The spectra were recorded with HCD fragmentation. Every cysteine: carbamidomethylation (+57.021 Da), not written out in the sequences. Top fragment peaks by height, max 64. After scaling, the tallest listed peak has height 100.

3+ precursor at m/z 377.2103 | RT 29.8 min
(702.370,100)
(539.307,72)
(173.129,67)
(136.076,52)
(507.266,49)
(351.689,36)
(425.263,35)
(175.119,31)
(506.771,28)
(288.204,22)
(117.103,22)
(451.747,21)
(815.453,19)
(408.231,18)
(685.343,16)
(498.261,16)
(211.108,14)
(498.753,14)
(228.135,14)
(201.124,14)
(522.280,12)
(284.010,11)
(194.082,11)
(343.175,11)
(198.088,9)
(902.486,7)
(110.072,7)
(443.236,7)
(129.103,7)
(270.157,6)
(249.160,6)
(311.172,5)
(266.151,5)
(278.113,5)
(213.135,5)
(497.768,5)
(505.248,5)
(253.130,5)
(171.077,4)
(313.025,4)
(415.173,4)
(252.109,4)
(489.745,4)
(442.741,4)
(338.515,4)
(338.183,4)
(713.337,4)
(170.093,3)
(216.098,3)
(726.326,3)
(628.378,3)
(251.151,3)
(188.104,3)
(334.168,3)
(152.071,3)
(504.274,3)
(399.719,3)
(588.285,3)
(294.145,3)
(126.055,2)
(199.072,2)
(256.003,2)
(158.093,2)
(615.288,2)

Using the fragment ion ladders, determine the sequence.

The precursor m/z of 377.2103 at charge 3+ translates to a neutral mass of 1128.609 Da.

y series from the C-terminal end, starting value H2O + H+ (19.018):
y1 175.119: +156.101 = R
y2 288.204: +113.085 = L/I
y3 425.263: +137.059 = H
y4 539.307: +114.044 = N
y5 702.370: +163.063 = Y
y6 815.453: +113.083 = L/I
y7 902.486: +87.033 = S
Going from the last y ion to the whole peptide (MH+): 227.13 = a mass that would fit A + R, or L/I + N, or Q + V

Together the steps give [gap 227.13]SLYNHLR, with each open stretch written as its mass. L stands for leucine or isoleucine, which have the same mass.

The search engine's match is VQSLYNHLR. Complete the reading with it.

227.13: VQ, 227.127 by calculation
Total: 1128.604 Da calculated, 1128.609 Da from the precursor.

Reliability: 99%
Ion assignments: 110.072 imm H | 136.076 imm Y | 158.093 y1-NH3+ | 173.129 int SL-CO | 175.119 y1+ | 188.104 int QS-CO | 198.088 int QS-H2O | 201.124 int SL | 211.108 b2-NH3+ | 213.135 y3++ | 216.098 int QS | 228.135 b2+ | 251.151 int HL | 252.109 int NH | 270.157 y4++ | 278.113 int YN | 288.204 y2+ | 343.175 y5-NH3++ | 351.689 y5++ | 399.719 y6-NH3++ | 408.231 y6++ | 415.173 int YNH | 425.263 y3+ | 442.741 y7-H2O++ | 443.236 y7-NH3++ | 451.747 y7++ | 506.771 y8-H2O++ | 507.266 y8-NH3++ | 522.280 y4-NH3+ | 539.307 y4+ | 685.343 y5-NH3+ | 702.370 y5+ | 815.453 y6+ | 902.486 y7+